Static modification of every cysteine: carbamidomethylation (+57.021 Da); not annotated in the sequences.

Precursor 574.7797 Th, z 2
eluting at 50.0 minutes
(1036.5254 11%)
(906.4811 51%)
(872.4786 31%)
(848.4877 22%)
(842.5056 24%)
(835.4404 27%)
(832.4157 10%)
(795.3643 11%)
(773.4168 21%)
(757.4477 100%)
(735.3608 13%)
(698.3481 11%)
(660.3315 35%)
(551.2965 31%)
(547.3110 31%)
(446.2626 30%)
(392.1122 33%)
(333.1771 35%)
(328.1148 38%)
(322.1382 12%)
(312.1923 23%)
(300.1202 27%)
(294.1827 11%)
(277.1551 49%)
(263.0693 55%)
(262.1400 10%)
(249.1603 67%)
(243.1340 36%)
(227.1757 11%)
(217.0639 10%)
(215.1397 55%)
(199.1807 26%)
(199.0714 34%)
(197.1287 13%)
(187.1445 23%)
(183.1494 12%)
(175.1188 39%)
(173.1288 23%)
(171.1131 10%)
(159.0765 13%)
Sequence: M[+15.9949]DEPLTIADK (confidence 0.99)
Modified residues: oxidation on M1 | Calculated monoisotopic mass: 1147.5431 Da | Matched intensity: 36% | Bonds covered: 6 of 9 | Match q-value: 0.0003 | From protein: Uncharacterized protein (THAPSDRAFT_1512, B8BR59) | Residues: 175-184 | Observed mass: 1147.545 Da
Peak labels: y7 at 757.4477, b2 at 263.0693, b3-CH4SO at 328.1148, y3 at 333.1771, b2-CH4SO at 199.0714, b3 at 392.1122, y5 at 547.3110, y4 at 446.2626, internal PLT at 312.1923, internal PLT-H2O at 294.1827, y2 at 262.1400

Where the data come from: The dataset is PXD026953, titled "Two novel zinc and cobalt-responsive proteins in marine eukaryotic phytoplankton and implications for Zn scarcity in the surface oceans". Log-phase biomass pooled from duplicate cultures; SDS/HEPES lysis, DTT/iodoacetamide, magnetic bead (SP3-like) cleanup, overnight trypsin digestion; reverse-phase LC-MS/MS on a Q Exactive, technical triplicate injections, spectral counting. Conditions of this sample: organism: Thalassiosira pseudonana; strain: CCMP1335; material: whole cells; treatment: cobalt added (no zinc); time: log phase; medium: EDTA-buffered trace metal seawater medium. The proteins were cleaved with trypsin. The spectra were recorded on Q Exactive.